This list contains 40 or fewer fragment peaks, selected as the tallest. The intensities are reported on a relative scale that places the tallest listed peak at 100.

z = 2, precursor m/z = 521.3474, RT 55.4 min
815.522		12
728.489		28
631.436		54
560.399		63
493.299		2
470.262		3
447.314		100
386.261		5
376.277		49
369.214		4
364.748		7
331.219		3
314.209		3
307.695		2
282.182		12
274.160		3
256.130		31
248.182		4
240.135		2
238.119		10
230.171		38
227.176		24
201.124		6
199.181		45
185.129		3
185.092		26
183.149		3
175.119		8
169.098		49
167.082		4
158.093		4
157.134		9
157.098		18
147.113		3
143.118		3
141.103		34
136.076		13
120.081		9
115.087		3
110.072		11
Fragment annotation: y1 +K[TMT6plex] at 376.277 | y2 +A at 447.314 | y3 +L at 560.399 | y4 +A at 631.436 | y5 +P at 728.489 | y5^2+ at 364.748 | y6 +S at 815.522 | b2 +IL at 227.176 | b3 +S at 314.209 | a2 at 199.181 | PA-CO internal at 141.103 | SP-CO internal at 157.098 | AL-CO internal at 157.134 | SP-H2O internal at 167.082 | PA internal at 169.098 | SP internal at 185.092 | AL internal at 185.129 | LS internal at 201.124 | SPA-H2O internal at 238.119 | SPA internal at 256.130 | PAL internal at 282.182 | LSPA internal at 369.214 | intact tag at 230.171
Interpretation: ILSPALAK[TMT6plex] (confident, 99%)
Modified residues: a TMT 6/10/11-plex tag on K8
Formula: C46[13C]4H89N10[15N]O12
Theoretical neutral mass: 1040.6797 Da
Intensity explained: 89%
Bonds covered: 6 of 7
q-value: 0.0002
Species: Drosophila melanogaster
Neutral mass: 1040.680 Da
Order not shown by the fragments: none

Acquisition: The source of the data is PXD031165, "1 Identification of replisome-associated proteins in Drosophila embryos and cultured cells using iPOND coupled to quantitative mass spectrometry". This one is from Drosophila melanogaster. Experimental condition: extract: iPOND streptavidin pull-down of EdU-labelled nascent chromatin; multiplexed conditions: EdU pulse and thymidine chase replicates. Digestion: trypsin. Precursors were fragmented using HCD.